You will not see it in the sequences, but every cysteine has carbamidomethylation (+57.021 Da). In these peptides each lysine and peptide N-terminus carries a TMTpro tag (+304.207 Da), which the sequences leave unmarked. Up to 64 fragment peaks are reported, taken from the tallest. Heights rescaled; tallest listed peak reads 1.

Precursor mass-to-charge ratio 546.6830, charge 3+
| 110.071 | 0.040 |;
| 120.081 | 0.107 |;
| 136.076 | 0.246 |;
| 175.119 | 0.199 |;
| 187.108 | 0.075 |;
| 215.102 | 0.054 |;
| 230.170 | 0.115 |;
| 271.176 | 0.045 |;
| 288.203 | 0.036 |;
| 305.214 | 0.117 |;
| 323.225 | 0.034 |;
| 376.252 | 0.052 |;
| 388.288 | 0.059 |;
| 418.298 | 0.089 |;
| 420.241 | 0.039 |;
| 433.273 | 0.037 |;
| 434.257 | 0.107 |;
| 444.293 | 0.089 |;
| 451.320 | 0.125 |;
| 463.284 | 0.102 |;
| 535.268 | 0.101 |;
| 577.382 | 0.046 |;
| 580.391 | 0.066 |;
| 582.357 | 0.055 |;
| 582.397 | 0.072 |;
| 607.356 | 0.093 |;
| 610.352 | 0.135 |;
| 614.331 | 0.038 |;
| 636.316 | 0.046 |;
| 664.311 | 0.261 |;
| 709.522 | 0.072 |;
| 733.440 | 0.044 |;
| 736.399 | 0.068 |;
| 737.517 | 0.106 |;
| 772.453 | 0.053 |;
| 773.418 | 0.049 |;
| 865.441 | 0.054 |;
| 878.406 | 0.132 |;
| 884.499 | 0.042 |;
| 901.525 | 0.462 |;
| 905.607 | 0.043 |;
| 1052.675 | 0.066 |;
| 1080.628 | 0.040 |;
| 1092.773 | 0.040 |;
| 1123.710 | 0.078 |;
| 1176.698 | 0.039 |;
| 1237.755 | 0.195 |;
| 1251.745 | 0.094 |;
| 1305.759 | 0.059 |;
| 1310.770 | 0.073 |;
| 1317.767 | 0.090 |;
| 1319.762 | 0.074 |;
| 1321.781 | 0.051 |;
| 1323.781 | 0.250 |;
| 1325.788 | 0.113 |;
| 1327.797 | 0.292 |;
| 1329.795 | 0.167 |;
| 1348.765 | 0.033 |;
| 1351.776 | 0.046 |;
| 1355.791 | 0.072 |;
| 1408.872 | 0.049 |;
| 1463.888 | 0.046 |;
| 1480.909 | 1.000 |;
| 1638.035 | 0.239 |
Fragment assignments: 175.12 -> y1; 288.20 -> y2; 733.44 -> y6; 901.53 -> y8; 737.52 -> b1; 905.61 -> b3; 1052.68 -> b4; 1123.71 -> b5; 1237.76 -> b6; 271.18 -> y2-NH3; 884.50 -> y8-NH3; 709.52 -> a1; 1638.04 -> parent; 614.33 -> int. PAFANL; 120.08 -> imm(F); 305.21 -> cleaved tag
What it could be:
1) KPAFANLLR, probability 99%
Mods: only the fixed ones
Elemental formula: C64[13C]14H130N16[15N]4O17
Calculated mass: 1637.0274 Da
Precursor error: -0.1 ppm
Explained intensity: 27%
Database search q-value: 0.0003
Source protein: Type 2 lactosamine alpha-2,3-sialyltransferase (St3gal6, Q8VIB3)
Position in protein: 48-56
Protein's organism: Mus musculus
Observed mass: 1637.027 Da
Probable second peptide in the scan: ASFYEEYGVIR, charge 3, m/z 546.62; its peaks: 444.29 -> y4; 463.28 -> b2; 607.36 -> y5; 610.35 -> b3; 736.40 -> y6; 773.42 -> b4; 865.44 -> y7

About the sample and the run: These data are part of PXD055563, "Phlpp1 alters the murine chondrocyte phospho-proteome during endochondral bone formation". Source organism: Mus musculus. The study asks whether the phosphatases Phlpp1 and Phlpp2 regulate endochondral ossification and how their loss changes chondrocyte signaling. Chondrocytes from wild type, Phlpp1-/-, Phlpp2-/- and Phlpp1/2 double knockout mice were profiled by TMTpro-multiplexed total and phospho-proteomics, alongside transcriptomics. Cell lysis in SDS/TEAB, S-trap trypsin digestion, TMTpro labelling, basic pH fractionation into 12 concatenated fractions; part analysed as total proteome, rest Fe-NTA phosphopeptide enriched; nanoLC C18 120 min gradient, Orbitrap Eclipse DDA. Sample details: material: chondrocytes; extract: total protein (unenriched); fraction: 01. Protein cleavage by trypsin.